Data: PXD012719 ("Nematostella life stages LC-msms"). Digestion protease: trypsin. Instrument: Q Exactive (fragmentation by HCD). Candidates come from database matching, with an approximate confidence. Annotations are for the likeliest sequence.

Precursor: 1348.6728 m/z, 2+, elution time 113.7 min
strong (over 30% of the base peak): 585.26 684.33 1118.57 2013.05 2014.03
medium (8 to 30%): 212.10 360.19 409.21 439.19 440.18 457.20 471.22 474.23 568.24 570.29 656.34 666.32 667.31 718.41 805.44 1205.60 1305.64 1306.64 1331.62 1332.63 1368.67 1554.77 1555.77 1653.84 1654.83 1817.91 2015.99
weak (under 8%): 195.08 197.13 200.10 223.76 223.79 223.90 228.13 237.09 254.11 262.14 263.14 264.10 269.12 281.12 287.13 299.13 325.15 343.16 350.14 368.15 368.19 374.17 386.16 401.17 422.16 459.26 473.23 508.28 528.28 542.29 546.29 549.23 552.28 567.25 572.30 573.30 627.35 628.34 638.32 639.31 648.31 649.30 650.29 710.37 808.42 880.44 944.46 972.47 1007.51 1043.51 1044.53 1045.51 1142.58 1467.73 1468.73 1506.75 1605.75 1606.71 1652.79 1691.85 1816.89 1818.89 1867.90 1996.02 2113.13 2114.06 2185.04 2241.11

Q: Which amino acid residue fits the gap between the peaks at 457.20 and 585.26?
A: The difference is 128.06, which corresponds to glutamine (Q), residue mass 128.06.

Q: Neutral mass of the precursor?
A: 2695.331 Da, where the mass equals 2 times (m/z − 1.00728).

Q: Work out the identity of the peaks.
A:
195.08  b_2-17
197.13  internal VP
200.10  internal AQ
212.10  b_2
228.13  internal QV
262.14  y_2
263.14  internal VY
269.12  internal SAQ-18
281.12  b_3-18
287.13  internal SAQ
299.13  b_3
343.16  internal PSSA
360.19  internal PVY
368.15  b_4-18
374.17  internal SSAQ
386.16  b_4
401.17  internal SPSE
409.21  y_3
439.19  b_5-18
440.18  b_5-17
457.20  b_5
459.26  internal VPVY
471.22  internal PSSAQ
508.28  y_4
546.29  internal PVYVS
567.25  b_6-18
568.24  b_6-17
570.29  internal PSSAQV
585.26  b_6
656.34  a_7
666.32  b_7-18
667.31  b_7-17
684.33  b_7
718.41  y_6
805.44  y_7
880.44  b_9
1043.51  b_10
1118.57  y_10
1142.58  b_11
1205.60  y_11
1368.67  y_12
1467.73  y_13
1468.73  y_13 isotope
1554.77  y_14
1555.77  y_14 isotope
1653.84  y_15
1654.83  y_15 isotope
1816.89  y_16
1996.02  y_18-17

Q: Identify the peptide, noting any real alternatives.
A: {"NPSSAQVPVYVSVYSPSESPIVFDK": 0.99}

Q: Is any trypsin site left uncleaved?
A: Zero missed sites.